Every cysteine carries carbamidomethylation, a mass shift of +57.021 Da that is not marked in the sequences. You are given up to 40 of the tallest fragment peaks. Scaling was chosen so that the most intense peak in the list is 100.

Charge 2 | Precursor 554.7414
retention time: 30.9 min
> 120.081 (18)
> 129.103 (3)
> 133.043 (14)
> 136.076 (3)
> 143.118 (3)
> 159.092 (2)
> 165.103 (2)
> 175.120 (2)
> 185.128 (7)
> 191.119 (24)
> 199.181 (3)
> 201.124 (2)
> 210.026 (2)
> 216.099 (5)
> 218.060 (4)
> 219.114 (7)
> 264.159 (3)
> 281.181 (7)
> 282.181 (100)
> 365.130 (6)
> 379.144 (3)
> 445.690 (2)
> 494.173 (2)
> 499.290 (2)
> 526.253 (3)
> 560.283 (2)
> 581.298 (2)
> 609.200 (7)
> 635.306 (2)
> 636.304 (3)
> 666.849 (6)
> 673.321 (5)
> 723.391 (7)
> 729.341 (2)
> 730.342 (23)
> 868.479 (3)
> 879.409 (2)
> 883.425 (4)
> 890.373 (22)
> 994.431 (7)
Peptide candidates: {"AFCGFEDPR[+10.0083]": 0.99}
Modifications: a heavy SILAC label on R9
Molecular formula: C42[13C]6H67N9[15N]4O15S
Precursor error: -0.0 ppm
Explained intensity: 74%
Bonds covered: 6 of 8
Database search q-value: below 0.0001
Protein: Plectin (PLEC, Q15149)
Location: 4492-4500
Protein's organism: Homo sapiens
Interpreted peaks: 282.181 y2, 191.119 a2, 730.342 y6, 890.373 y7, 120.081 immonium F, 133.043 immonium C(cam), 185.128 y1, 219.114 b2, 365.130 int FCG, 673.321 y5, 218.060 int CG, 379.144 b3, 526.253 y4, 445.690 y7 2+, 494.173 int CGFE

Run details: Sample source (organism): Homo sapiens. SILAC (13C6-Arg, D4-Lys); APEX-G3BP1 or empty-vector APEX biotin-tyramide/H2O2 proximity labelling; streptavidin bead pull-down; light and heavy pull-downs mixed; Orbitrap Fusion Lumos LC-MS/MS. Sample conditions: strain: PC-3; material: cells; extract: streptavidin pull-down of APEX-biotinylated proteins; silac mix: light empty-vector APEX control and heavy APEX-G3BP1. Digestion was done with trypsin. Spectra from Orbitrap Fusion Lumos, fragmentation method HCD.